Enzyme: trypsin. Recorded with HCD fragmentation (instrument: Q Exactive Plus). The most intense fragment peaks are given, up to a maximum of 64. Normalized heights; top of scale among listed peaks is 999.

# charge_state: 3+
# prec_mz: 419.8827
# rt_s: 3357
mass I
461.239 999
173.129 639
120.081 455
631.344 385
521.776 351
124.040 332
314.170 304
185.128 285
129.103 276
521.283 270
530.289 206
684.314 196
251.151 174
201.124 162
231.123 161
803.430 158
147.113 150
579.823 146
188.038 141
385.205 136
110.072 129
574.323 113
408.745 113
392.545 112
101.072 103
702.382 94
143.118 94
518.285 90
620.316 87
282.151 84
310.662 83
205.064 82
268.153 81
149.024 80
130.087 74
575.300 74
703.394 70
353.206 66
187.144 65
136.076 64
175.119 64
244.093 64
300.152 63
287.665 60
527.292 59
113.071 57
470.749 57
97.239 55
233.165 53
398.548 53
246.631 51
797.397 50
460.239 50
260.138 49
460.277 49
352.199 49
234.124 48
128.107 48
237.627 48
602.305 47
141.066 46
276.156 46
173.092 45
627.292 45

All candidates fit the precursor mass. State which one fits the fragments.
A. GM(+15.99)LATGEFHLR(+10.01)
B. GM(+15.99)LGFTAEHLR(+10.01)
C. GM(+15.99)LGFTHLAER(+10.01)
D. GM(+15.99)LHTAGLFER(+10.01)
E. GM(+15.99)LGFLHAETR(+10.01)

Answer: D, GM(+15.99)LHTAGLFER(+10.01). Count of matched b and y ions: 4 for A, 4 for B, 6 for C, 15 for D and 4 for E.

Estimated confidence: 0.99
Peak labels:
110.07,Imm-H
120.08,Imm-F
141.07,b2-CH4SO
173.09,internal TA
185.13,y1
205.06,b2
231.12,y3 2+
251.15,internal LH
287.67,y4 2+
314.17,y2
352.20,internal LHT
398.55,parent-CH4SO 3+
461.24,y3
470.75,y8 2+
518.29,y9-H2O 2+
527.29,y9 2+
574.32,y4
620.32,b7-CH4SO
627.29,b6
631.34,y5
684.31,b7
702.38,y6
797.40,b8
803.43,y7